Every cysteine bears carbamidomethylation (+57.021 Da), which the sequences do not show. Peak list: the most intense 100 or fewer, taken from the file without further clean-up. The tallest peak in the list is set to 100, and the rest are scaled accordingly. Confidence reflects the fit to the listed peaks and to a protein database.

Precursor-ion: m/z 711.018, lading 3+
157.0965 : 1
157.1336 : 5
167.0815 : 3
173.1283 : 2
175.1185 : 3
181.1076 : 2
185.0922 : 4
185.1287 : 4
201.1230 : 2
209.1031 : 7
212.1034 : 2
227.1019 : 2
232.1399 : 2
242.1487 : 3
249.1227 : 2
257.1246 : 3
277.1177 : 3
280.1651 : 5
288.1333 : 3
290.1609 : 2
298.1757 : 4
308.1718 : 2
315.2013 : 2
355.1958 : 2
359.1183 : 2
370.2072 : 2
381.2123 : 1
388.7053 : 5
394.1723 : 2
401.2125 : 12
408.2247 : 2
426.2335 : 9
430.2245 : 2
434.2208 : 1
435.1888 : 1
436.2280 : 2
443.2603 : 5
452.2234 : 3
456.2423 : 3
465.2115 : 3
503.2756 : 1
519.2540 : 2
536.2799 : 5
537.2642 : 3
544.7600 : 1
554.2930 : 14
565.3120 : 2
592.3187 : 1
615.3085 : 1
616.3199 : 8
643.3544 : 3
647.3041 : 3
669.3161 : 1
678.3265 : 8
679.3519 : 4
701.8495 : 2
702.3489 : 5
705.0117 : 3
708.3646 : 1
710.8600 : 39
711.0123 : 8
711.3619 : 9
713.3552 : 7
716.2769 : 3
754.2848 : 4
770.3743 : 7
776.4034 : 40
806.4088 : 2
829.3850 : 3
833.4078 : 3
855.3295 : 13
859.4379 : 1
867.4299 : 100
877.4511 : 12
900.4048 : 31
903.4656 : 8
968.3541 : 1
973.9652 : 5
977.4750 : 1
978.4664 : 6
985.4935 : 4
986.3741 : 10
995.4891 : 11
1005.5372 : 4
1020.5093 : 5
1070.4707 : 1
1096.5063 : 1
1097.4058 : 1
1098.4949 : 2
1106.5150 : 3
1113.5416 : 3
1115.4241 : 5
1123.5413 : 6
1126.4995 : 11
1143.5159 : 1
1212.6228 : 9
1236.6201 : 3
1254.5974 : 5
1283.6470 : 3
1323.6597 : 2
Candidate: ALDEAREDPEKTPNIYNR, very strong, 99%
Mods: none | Chemical formula: C90H143N27O33 | Calculated mass: 2130.0342 Da | Explained intensity: 30% | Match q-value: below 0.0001 | Order not shown by the fragments: A1-L2, D3-D8, P9-E10, Y16-N17
Annotated peaks:
157.1336 → a2
175.1185 → y1
185.1287 → b2
355.1958 → internal PEK
388.7053 → y6++
426.2335 → internal TPNI
430.2245 → y7-H2O++
452.2234 → y3
456.2423 → internal PEKT
503.2756 → y8++
565.3120 → y4
616.3199 → y10++
669.3161 → b12-H2O++
678.3265 → b12++
679.3519 → y5
705.0117 → p-H2O+++
711.0123 → p+++
776.4034 → y6
859.4379 → y7-H2O
877.4511 → y7
900.4048 → b8
973.9652 → y16++
1005.5372 → y8
1126.4995 → b10
1254.5974 → b11
Probable second peptide in the scan: HAVQGVVDVDPER/2 at m/z 710.86, with b2 209.1031, b3 308.1718, y3 401.2125, b4 436.2280, b6 592.3187, y5 615.3085, b8 806.4088, y9 985.4935, b10 1020.5093, y11 1212.6228

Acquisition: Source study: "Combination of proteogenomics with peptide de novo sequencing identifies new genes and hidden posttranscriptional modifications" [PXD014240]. The sample was taken from Sordaria macrospora. Sample details: strain: R19027 (wild type); genotype: wild type; genome: PRJNA391581; material: mycelium; time: 7 days; medium: BMM liquid medium; method: trypsin digestion, pH 8. Digestion was done with trypsin.